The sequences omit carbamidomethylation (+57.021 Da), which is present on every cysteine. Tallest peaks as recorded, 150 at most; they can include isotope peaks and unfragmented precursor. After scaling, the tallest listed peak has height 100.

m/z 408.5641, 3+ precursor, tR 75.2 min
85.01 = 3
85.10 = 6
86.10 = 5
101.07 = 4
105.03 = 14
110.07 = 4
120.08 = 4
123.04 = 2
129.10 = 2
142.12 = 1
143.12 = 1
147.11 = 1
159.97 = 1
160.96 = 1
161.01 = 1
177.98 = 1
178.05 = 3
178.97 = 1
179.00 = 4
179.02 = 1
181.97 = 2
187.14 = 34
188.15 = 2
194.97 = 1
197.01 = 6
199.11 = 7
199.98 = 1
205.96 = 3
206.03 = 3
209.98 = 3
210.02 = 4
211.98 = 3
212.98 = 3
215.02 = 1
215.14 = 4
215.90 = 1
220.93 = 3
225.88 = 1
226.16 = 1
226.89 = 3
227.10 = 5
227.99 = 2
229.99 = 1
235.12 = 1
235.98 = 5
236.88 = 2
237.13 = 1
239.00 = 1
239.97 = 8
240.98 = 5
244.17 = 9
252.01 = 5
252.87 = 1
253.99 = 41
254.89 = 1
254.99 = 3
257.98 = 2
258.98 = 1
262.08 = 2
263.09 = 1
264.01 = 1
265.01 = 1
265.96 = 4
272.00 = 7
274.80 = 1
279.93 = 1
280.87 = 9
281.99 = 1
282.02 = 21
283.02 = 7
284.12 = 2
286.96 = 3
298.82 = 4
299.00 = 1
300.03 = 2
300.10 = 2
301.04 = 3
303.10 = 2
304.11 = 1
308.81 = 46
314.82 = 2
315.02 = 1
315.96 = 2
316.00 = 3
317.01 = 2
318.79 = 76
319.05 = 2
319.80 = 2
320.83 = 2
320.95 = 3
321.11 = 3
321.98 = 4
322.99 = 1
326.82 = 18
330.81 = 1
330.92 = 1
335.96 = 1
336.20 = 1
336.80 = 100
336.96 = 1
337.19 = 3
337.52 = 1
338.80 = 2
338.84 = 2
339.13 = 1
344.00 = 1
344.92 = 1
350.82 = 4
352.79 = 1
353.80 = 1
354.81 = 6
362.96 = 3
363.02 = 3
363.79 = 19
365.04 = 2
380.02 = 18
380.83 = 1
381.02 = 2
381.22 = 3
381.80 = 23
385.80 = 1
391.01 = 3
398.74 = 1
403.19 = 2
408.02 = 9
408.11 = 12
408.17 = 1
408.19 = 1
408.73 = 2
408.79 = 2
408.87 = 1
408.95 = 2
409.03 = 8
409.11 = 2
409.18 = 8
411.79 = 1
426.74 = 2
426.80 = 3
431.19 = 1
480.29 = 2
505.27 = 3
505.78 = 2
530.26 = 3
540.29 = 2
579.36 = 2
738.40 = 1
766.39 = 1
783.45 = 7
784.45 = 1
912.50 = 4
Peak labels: [(147.11, "y1"), (244.17, "y2"), (381.22, "y3"), (480.29, "y4"), (579.36, "y5"), (783.45, "y7"), (912.50, "y8"), (505.27, "y9++"), (337.19, "y9+++"), (215.14, "b2"), (129.10, "y1-H2O"), (226.16, "y2-H2O"), (187.14, "a2"), (86.10, "Imm-L/I"), (110.07, "Imm-H"), (120.08, "Imm-F"), (188.15, "a2 isotope"), (337.52, "y9+++ isotope"), (505.78, "y9++ isotope"), (784.45, "y7 isotope")]
Possible identities:
  TLPEGFVVHPK: fairly high, 90%
Elemental formula: C58H90N14O15 | Theoretical neutral mass: 1222.6710 Da | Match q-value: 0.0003 | Precursor neutral mass: 1222.670 Da | Order not fixed by the main ion series: T1-L2, G5-F6

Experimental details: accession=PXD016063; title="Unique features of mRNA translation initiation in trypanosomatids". Species listed for the study: Leishmania tarentolae and Trypanosoma cruzi strain CL Brener. Protein cleavage by trypsin. Spectra were acquired on Q Exactive.